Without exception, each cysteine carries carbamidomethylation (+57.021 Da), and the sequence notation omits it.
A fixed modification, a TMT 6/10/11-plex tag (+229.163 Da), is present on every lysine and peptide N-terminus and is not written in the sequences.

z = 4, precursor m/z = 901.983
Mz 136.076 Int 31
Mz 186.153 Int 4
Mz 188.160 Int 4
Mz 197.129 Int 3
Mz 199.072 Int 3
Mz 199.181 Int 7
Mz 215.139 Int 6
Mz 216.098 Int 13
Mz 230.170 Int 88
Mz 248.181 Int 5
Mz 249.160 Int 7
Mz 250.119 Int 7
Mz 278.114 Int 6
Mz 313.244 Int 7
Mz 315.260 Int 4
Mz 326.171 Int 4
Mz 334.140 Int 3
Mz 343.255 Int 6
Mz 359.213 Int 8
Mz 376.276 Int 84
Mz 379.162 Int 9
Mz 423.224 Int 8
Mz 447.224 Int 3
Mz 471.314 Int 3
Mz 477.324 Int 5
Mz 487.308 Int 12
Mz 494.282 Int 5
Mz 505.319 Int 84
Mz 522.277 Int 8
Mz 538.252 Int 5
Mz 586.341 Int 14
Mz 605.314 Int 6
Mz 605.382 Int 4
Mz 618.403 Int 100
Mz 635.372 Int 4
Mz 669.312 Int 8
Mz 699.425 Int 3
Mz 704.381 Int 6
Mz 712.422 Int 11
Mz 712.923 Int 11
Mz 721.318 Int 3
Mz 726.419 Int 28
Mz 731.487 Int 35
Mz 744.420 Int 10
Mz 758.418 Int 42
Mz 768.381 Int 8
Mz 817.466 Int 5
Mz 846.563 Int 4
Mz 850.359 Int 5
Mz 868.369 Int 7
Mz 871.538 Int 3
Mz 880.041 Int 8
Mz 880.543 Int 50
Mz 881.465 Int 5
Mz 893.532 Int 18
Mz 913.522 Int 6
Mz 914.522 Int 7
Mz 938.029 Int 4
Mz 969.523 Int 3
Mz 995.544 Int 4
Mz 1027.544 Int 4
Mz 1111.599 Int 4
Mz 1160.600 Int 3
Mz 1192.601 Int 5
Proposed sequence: EYM[Oxidation]VISW[Trp->Kynurenin]KPPLDDGGSEITNYIIEK [40%]; else something unlisted [60%]
Measured neutral mass: 3603.903 Da
Annotation:
- 136.076: Imm-Y
- 197.129: int IT-H2O
- 215.139: int IT
- 216.098: int TN
- 230.170: whole tag
- 250.119: int SW[Trp->Kynurenin]-CO
- 278.114: int SW[Trp->Kynurenin]
- 326.171: int PLD
- 359.213: b1
- 376.276: y1
- 379.162: int TNY
- 423.224: int PPLD
- 447.224: int M[Oxidation]VIS
- 487.308: y2-H2O
- 494.282: a2
- 505.319: y2
- 522.277: b2
- 538.252: int PPLDD
- 605.314: b3-CH4SO
- 618.403: y3
- 635.372: int SW[Trp->Kynurenin]K
- 669.312: b3
- 704.381: b4-CH4SO
- 731.487: y4
- 758.418: b8^2+
- 768.381: b4
- 817.466: b5-CH4SO
- 881.465: b5
- 969.523: b12^2+

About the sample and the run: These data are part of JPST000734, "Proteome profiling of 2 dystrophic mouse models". In terms of species, the sample is from Mus musculus. Sample details: strain: C57BL/6 background; material: tibialis anterior muscle; health: mixed: healthy and Duchenne muscular dystrophy models; multiplexed genotypes: wild type, mdx, mdx52 (3 mice each); fraction: IEF fraction 29. The proteins underwent trypsin digestion. The fragmentation method was HCD, and the measurements were made on Q Exactive.